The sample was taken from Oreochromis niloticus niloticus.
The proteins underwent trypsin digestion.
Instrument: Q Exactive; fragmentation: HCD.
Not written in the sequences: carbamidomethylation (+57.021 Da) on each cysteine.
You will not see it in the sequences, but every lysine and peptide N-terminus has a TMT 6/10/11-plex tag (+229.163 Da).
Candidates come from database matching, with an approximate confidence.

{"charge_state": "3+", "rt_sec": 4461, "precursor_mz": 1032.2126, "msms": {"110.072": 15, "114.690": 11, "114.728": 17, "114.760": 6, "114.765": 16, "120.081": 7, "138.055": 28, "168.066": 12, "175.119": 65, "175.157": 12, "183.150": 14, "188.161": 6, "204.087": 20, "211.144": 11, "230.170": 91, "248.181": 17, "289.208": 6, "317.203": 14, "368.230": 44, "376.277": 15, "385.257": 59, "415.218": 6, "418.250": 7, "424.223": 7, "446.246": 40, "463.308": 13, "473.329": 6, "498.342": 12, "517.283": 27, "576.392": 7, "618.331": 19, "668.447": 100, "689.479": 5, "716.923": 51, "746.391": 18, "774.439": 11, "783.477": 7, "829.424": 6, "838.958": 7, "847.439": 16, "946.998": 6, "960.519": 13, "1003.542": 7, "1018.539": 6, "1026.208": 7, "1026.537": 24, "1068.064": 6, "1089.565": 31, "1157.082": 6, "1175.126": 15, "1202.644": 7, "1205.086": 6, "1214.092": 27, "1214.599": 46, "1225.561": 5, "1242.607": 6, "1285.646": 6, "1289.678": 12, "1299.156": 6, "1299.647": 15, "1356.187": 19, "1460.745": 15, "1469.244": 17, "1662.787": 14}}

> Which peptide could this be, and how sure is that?
SEATQTLELSEEDYKEDGLIPLR
Reliability: 0.99

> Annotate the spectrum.
ion	m/z
y1	175.12
y3	385.26
y4	498.34
y6	668.45
y7	783.48
y10^2	716.92
y11^2	774.44
y12^2	838.96
y14^2	947.00
y15^2	1003.54
y16^2	1068.06
y18^2	1175.13
b1	317.20
b2	446.25
b3	517.28
b4	618.33
b5	746.39
b6	847.44
b7	960.52
b8	1089.57
b9	1202.64
b10	1289.68
b13	1662.79
b17^2	1214.09
b18^2	1242.61
b19^2	1299.16
b22^2	1460.75
y3-17	368.23
b6-18	829.42
b17-18^2	1205.09
a1	289.21
a2	418.25
prec-18^3	1026.21
prec-17^3	1026.54
internal IP-28	183.15
internal IP	211.14
tag ion	230.17
b17^2 13C	1214.60
b19^2 13C	1299.65